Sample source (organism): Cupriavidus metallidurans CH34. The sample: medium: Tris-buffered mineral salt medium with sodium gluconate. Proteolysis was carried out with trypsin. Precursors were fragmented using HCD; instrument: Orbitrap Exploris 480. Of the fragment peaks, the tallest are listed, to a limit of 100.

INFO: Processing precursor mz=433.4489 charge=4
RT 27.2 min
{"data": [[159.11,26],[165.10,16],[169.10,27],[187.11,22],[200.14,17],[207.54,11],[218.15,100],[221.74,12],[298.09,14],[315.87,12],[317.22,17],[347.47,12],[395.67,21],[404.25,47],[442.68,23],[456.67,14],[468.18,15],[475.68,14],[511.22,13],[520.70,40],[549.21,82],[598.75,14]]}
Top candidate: FC[Carbamidomethyl]HSNEHQGVMSVAK
Confidence: 0.99
PTMs: carbamidomethylation on C2; Mass error: +0.0 ppm; Matched intensity: 79%; Bonds covered: 7 of 14; From protein: Hemerythrin-like protein (Rmet_2637, Q1LK12); Protein positions: 83-97; Protein's organism: Cupriavidus metallidurans; Observed mass: 1729.766 Da
Matched peaks:
y2	218.15
b9^2	549.21
y4	404.25
b8^2	520.70
SV-H2O internal	169.10
y3^2	159.11
SV internal	187.11
y2-H2O	200.14
y3	317.22
HSNE internal	468.18
C[Carbamidomethyl]H internal	298.09
b7^2	456.67
b10^2	598.75
b8^3	347.47